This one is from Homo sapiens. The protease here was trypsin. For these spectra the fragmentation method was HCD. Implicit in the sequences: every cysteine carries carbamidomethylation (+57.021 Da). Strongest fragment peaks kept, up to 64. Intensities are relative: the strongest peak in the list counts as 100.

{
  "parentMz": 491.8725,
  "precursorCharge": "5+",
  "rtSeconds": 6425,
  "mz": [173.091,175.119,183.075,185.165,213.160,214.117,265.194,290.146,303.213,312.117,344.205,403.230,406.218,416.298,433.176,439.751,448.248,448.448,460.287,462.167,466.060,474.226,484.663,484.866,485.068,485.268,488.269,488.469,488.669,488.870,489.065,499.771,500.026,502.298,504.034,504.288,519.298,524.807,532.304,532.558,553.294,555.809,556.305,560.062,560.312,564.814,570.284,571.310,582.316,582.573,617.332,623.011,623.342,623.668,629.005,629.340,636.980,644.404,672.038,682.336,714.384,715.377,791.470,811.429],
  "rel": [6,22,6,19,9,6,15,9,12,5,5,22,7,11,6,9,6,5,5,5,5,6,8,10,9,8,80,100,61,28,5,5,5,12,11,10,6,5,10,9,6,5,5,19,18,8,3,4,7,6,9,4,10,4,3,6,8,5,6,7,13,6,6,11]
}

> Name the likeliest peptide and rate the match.
#1 EAELKEAEKELHEKFDLLKR (secure, 99%)

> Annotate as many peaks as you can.
ion	m/z
a2	173.091
y1	175.119
b2-18	183.075
y4^2	265.194
y2	303.213
b3-18	312.117
y3	416.298
y7^2	460.287
y19^5	466.060
precursor-18^5	488.269
precursor-17^5	488.469
precursor-17^5 13C	488.669
precursor-17^5 13C2	488.870
y12^3	519.298
y8^2	524.807
b5-18	553.294
b10-18^2	570.284
b5	571.310
y15^3	629.005
y15^3 13C	629.340
y5	644.404
b6-18	682.336
y6	791.470